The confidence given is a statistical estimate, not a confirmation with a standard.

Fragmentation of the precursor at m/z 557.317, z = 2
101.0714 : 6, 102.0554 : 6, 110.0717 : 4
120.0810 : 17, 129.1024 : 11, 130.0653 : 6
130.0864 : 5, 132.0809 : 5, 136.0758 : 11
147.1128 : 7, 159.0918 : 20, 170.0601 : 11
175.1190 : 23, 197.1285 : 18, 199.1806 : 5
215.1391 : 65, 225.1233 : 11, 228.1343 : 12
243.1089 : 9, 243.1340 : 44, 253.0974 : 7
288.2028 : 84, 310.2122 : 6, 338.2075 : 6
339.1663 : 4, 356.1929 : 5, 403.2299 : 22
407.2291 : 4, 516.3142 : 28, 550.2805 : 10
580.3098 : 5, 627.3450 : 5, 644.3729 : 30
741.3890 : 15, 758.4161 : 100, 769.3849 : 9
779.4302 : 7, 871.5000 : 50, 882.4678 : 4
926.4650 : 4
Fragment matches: 175.1190 (y1), 288.2028 (y2), 403.2299 (y3), 516.3142 (y4), 644.3729 (y5), 758.4161 (y6), 871.5000 (y7), 243.1340 (b2), 627.3450 (y5-NH3), 741.3890 (y6-NH3), 225.1233 (b2-H2O), 338.2075 (b3-H2O), 580.3098 (b5-H2O), 102.0554 (a1), 215.1391 (a2), 228.1343 (int(IN)), 243.1089 (int(NQ)), 356.1929 (int(INQ)), 101.0714 (imm. Q)
Potential peptides:
#1 ELINQLDIR [very strong]
Chemical formula: C48H84N14O16
Share of listed intensity explained: 75%
Cleavages seen: 7 of 8
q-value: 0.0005
Source protein: Small ribosomal subunit protein uS15c (rps15, Q3C1P7)
Location: 74-82
Precursor neutral mass: 1112.619 Da

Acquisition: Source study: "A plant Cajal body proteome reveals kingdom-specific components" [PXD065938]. Origin (species): Nicotiana benthamiana. Sample details: material: leaf; extract: streptavidin-enriched biotinylated proteins; treatment: biotin labelling; method: Q Exactive HF, top7; pooled peak list. Enzymatic digestion was performed using trypsin. The peak lists were processed by MaxQuant, which moves fragments of known charge to their 1+ m/z.